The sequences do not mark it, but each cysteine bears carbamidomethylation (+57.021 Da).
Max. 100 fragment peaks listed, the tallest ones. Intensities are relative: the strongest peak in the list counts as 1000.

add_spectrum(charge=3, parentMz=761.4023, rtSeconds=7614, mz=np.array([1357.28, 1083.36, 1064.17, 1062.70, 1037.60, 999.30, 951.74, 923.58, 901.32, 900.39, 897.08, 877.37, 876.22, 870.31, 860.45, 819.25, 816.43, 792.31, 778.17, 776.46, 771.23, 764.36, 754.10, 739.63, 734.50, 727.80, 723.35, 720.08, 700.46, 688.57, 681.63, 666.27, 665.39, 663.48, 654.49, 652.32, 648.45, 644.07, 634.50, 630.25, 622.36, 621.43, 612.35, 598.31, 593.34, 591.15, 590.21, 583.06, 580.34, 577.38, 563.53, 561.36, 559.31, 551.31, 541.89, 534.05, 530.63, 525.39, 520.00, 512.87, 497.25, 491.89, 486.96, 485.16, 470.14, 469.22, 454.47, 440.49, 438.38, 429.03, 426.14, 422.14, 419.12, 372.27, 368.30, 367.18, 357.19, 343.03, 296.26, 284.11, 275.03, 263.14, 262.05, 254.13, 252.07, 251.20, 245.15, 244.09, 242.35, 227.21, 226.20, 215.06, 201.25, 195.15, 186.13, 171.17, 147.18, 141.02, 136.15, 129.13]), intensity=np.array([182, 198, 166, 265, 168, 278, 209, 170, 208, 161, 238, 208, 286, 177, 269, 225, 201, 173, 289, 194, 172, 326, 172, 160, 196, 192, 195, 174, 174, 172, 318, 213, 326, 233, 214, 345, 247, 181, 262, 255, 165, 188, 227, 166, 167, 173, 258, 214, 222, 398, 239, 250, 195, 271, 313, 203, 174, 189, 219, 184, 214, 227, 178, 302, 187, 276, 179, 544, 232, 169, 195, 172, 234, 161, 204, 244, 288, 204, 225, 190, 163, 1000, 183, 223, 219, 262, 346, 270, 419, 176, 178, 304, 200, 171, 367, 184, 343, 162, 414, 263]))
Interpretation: LQTAM[Oxidation]SLGTVTTSVLPQT[Phospho]PLK
Confidence: 0.98
Modifications: oxidation on M5 and phosphorylation on T18; Precursor error: +9.2 ppm; Protein: Myosin-2 (MYO2, P19524); Protein's organism: Saccharomyces cerevisiae
Peaks accounted for: 129.13 is y1-H2O | 147.18 is y1 | 242.35 is b2 | 357.19 is y3 | 440.49 is y4-H3PO4 | 561.36 is b5 | 630.25 is b6-H2O | 648.45 is b6 or y5-H2O | 654.49 is b13(2+) | 665.39 is y6-H3PO4 | 1062.70 is y9

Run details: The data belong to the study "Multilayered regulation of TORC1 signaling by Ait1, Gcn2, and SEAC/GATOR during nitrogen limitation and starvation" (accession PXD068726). The origin of the sample is Saccharomyces cerevisiae. Proteolytic enzyme: trypsin. Recorded on Orbitrap Fusion Lumos. Low-resolution MS/MS; allow 0.5 m/z on fragment masses.